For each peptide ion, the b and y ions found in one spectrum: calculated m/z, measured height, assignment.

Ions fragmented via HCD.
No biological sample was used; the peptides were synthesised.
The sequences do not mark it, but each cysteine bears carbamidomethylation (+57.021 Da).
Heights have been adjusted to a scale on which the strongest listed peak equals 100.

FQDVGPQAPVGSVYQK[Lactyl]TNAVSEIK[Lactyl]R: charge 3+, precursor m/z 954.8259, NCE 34
175.119: 39 <y1>
276.134: 25 <b2>
375.235: 24 <y2>
391.161: 51 <b3>
488.319: 25 <y3>
490.230: 11 <b4>
547.251: 9 <b5>
617.362: 16 <y4>
644.304: 2 <b6>
645.357: 1 <y10++>
704.394: 100 <y5>
709.386: 1 <y11++>
772.362: 7 <b7>
803.462: 61 <y6>
843.400: 35 <b8>
874.499: 42 <y7>
887.444: 1 <b16++>
940.452: 2 <b9>
988.542: 69 <y8>
1010.539: 5 <y17++>
1039.521: 7 <b10>
1046.058: 1 <y18++>
1089.590: 96 <y9>
1096.542: 3 <b11>
1183.574: 5 <b12>
1282.643: 5 <b13>
1289.706: 43 <y10>
1417.765: 22 <y11>
1445.706: 2 <b14>
1573.765: 3 <b15>
1580.828: 22 <y12>
1679.896: 3 <y13>
1766.928: 1 <y14>
1823.950: 3 <y15>

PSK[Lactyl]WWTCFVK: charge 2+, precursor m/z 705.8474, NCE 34
147.113: 83 <y1>
185.092: 46 <b2>
246.181: 53 <y2>
379.187: 11 <b5++>
385.208: 100 <b3>
393.250: 50 <y3>
429.711: 10 <b6++>
571.287: 57 <b4>
757.367: 32 <b5>
858.414: 14 <b6>

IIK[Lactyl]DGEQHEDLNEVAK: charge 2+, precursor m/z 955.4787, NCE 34
147.113: 59 <y1>
218.150: 100 <y2>
227.175: 30 <b2>
317.218: 36 <y3>
427.292: 44 <b3>
446.261: 11 <y4>
527.762: 7 <y9++>
542.318: 15 <b4>
560.304: 23 <y5>
619.288: 12 <b10++>
673.388: 39 <y6>
684.823: 17 <y12++>
728.383: 8 <b6>
732.852: 10 <b12++>
742.337: 18 <y13++>
788.415: 30 <y7>
797.373: 15 <b13++>
842.395: 77 <y14++>
898.937: 38 <y15++>
917.457: 35 <y8>
993.500: 15 <b8>
1054.516: 55 <y9>
1122.543: 14 <b9>
1182.575: 16 <y10>
1237.570: 31 <b10>
1311.618: 10 <y11>
1350.654: 14 <b11>
1368.639: 54 <y12>
1464.697: 20 <b12>
1483.666: 51 <y13>
1593.739: 37 <b13>
1683.782: 27 <y14>
1692.807: 20 <b14>
1763.845: 10 <b15>

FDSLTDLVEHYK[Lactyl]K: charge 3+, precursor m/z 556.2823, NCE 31
147.113: 39 <y1>
263.103: 100 <b2>
347.229: 34 <y2>
350.135: 25 <b3>
388.701: 3 <y5++>
438.235: 8 <y6++>
463.219: 1 <b4>
494.777: 19 <y7++>
510.292: 32 <y3>
552.290: 14 <y8++>
564.266: 1 <b5>
602.814: 78 <y9++>
647.351: 43 <y4>
659.356: 18 <y10++>
679.293: 2 <b6>
702.872: 39 <y11++>
760.386: 25 <y12++>
776.394: 56 <y5>
792.377: 1 <b7>
875.462: 47 <y6>
988.546: 28 <y7>
1103.573: 29 <y8>
1204.621: 41 <y9>
1317.705: 1 <y10>

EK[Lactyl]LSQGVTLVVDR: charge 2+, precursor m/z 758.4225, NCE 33
175.119: 27 <y1>
290.146: 9 <y2>
330.166: 46 <b2>
389.214: 17 <y3>
401.245: 1 <y7++>
443.250: 15 <b3>
488.283: 16 <y4>
530.282: 2 <b4>
537.301: 1 <y10++>
601.367: 10 <y5>
658.341: 1 <b5>
702.414: 38 <y6>
715.362: 1 <b6>
801.483: 12 <y7>
858.504: 72 <y8>
986.563: 30 <y9>
1028.562: 1 <b9>
1073.595: 100 <y10>
1127.631: 1 <b10>
1186.679: 68 <y11>

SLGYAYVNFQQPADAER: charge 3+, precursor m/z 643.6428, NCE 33
175.119: 19 <y1>
201.123: 22 <b2>
258.145: 14 <b3>
304.162: 2 <y2>
329.661: 13 <y6++>
375.199: 25 <y3>
421.208: 2 <b4>
490.226: 11 <y4>
492.245: 5 <b5>
561.263: 13 <y5>
655.309: 4 <b6>
658.315: 100 <y6>
754.377: 3 <b7>
786.374: 21 <y7>
868.420: 2 <b8>
914.433: 9 <y8>
1061.501: 5 <y9>
1175.544: 11 <y10>
1274.612: 4 <y11>

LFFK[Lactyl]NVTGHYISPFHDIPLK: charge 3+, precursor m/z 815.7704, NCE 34
147.113: 33 <y1>
260.197: 14 <y2>
261.160: 67 <b2>
357.250: 100 <y3>
408.228: 8 <b3>
470.334: 34 <y4>
483.774: 11 <y8++>
585.361: 10 <y5>
722.420: 12 <y6>
733.893: 7 <y12++>
762.404: 5 <y13++>
812.928: 6 <y14++>
821.456: 4 <b6>
919.483: 15 <y16++>
966.541: 28 <y8>
988.489: 4 <b16++>
1019.541: 12 <y17++>
1053.573: 42 <y9>
1093.076: 9 <y18++>
1093.557: 25 <b18++>
1116.584: 5 <b9>
1166.657: 24 <y10>
1279.647: 6 <b10>
1329.720: 22 <y11>
1466.779: 6 <y12>
1523.801: 6 <y13>
1624.848: 9 <y14>

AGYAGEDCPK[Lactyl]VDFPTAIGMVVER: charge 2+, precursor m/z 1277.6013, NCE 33
175.119: 28 <y1>
292.129: 16 <b3>
304.162: 8 <y2>
363.166: 6 <b4>
403.230: 16 <y3>
502.298: 7 <y4>
549.230: 6 <b6>
664.257: 8 <b7>
690.360: 46 <y6>
803.444: 10 <y7>
874.482: 13 <y8>
975.529: 11 <y9>
1072.582: 100 <y10>
1219.650: 92 <y11>
1334.677: 84 <y12>
1433.746: 38 <y13>
1633.862: 8 <y14>
1730.915: 58 <y15>

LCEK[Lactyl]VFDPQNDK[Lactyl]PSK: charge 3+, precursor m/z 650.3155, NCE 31
147.113: 62 <y1>
234.145: 20 <y2>
274.122: 15 <b2>
331.198: 49 <y3>
403.165: 12 <b3>
482.726: 2 <b7++>
493.251: 100 <y8++>
531.314: 33 <y4>
550.765: 7 <y9++>
646.341: 24 <y5>
702.349: 5 <b5>
760.384: 70 <y6>
964.444: 11 <b7>
985.495: 53 <y8>
1100.522: 18 <y9>

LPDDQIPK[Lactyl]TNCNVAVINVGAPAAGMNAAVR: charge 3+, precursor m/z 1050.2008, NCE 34
175.119: 14 <y1>
274.187: 3 <y2>
326.171: 3 <b3>
441.198: 5 <b4>
479.250: 10 <y10++>
530.305: 4 <y5>
569.257: 32 <b5>
682.341: 69 <b6>
718.366: 11 <y7>
789.404: 12 <y8>
860.441: 5 <y9>
957.493: 100 <y10>
979.509: 10 <b8>
1028.531: 17 <y11>
1080.557: 4 <b9>
1085.552: 98 <y12>
1184.620: 16 <y13>
1194.600: 5 <b10>
1298.663: 33 <y14>
1411.747: 18 <y15>
1412.216: 7 <y27++>
1510.816: 4 <y16>
1581.853: 4 <y17>

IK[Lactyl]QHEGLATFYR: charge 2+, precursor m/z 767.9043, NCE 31
175.119: 100 <y1>
314.207: 63 <b2>
338.182: 9 <y2>
383.198: 17 <b6++>
442.266: 28 <b3>
485.251: 15 <y3>
547.275: 5 <y9++>
586.298: 20 <y4>
611.304: 26 <y10++>
657.336: 44 <y5>
708.367: 3 <b5>
765.389: 4 <b6>
770.420: 8 <y6>
827.441: 17 <y7>
878.473: 7 <b7>
956.484: 38 <y8>
1093.542: 43 <y9>
1197.626: 7 <b10>
1221.601: 19 <y10>
1360.690: 9 <b11>
1421.717: 8 <y11>

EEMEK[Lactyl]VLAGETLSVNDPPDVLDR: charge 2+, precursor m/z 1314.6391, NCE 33
175.119: 9 <y1>
259.092: 4 <b2>
290.146: 2 <y2>
390.133: 2 <b3>
403.230: 3 <y3>
502.298: 13 <y4>
519.176: 2 <b4>
617.325: 3 <y5>
714.378: 2 <y6>
719.292: 4 <b5>
811.431: 100 <y7>
818.360: 3 <b6>
1040.501: 2 <y9>
1226.601: 5 <y11>
1227.583: 2 <b22++>
1339.685: 3 <y12>
1440.733: 2 <y13>
1626.797: 6 <y15>
1697.834: 4 <y16>
1810.918: 3 <y17>

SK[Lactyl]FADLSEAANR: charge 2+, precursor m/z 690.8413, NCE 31
175.119: 25 <y1>
288.155: 98 <b2>
289.162: 15 <y2>
360.199: 10 <y3>
411.206: 3 <b7++>
431.236: 15 <y4>
435.224: 42 <b3>
473.733: 1 <y9++>
506.261: 6 <b4>
511.245: 1 <b9++>
560.279: 17 <y5>
621.288: 4 <b5>
647.311: 54 <y6>
734.372: 3 <b6>
760.395: 35 <y7>
821.404: 2 <b7>
875.422: 36 <y8>
946.459: 60 <y9>
1093.527: 100 <y10>

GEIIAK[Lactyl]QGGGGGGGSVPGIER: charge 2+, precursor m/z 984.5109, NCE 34
175.119: 21 <y1>
187.071: 15 <b2>
300.155: 42 <b3>
304.162: 14 <y2>
413.239: 9 <b4>
417.246: 2 <y3>
474.267: 5 <y4>
484.277: 9 <b5>
571.320: 100 <y5>
670.388: 6 <y6>
684.393: 5 <b6>
699.355: 3 <b16++>
757.420: 5 <y7>
812.451: 2 <b7>
814.442: 5 <y8>
871.463: 7 <y9>
928.485: 10 <y10>
985.506: 33 <y11>
1042.528: 13 <y12>
1099.549: 29 <y13>
1156.571: 95 <y14>
1284.629: 45 <y15>
1484.745: 25 <y16>
1555.782: 28 <y17>
1668.866: 5 <y18>